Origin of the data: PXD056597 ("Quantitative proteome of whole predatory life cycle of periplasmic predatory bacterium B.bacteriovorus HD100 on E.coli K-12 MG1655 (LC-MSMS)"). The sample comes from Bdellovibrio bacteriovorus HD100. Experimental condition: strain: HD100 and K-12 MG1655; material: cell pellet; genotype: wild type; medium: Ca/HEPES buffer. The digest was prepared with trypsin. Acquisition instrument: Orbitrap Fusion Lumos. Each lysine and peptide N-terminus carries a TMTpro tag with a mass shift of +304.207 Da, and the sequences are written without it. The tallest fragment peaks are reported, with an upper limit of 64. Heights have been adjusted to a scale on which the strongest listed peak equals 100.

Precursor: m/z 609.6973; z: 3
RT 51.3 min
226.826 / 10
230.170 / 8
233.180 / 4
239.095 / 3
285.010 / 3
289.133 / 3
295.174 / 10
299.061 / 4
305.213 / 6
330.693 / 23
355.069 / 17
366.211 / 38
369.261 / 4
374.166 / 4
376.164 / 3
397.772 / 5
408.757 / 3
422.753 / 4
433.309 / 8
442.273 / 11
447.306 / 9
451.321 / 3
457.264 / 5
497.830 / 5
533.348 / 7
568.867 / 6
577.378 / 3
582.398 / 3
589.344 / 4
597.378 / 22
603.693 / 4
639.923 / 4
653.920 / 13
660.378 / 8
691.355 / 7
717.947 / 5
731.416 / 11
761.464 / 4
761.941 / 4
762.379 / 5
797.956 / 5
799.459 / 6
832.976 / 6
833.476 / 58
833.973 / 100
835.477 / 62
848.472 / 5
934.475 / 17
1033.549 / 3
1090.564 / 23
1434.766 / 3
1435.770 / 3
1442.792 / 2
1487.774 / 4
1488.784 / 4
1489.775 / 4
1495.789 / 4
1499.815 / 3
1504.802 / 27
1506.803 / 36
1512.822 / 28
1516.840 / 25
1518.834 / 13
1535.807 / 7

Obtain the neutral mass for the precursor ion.
Take the m/z, subtract 1.00728, multiply what remains by 3, and you get 1826.070 Da.

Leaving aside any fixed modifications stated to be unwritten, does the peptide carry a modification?
No reportable modification.

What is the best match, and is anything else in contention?
1. KGVTAAGLQSMR (prob. 0.99)

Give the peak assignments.
y6 at 691.36, y9 at 934.48, y10 at 1033.55, y11 at 1090.56, b1++ at 369.26, b2++ at 397.77, b3++ at 447.31, b4++ at 497.83, b5++ at 533.35, b6++ at 568.87, b7++ at 597.38, b8++ at 653.92, b9++ at 717.95, b10++ at 761.46, y2-NH3 at 289.13, y3-NH3 at 376.16, precursor-H2O+++ at 603.69, intact tag at 305.21

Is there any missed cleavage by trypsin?
1 missed, following K1.

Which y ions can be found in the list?
y6, y9, y10 and y11.

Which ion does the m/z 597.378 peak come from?
m/z 597.378 corresponds to b7++, i.e. the first 7 residues (KGVTAAG), charge 2+.

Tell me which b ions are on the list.
b1, b2, b3, b4, b5, b6, b7, b8, b9 and b10.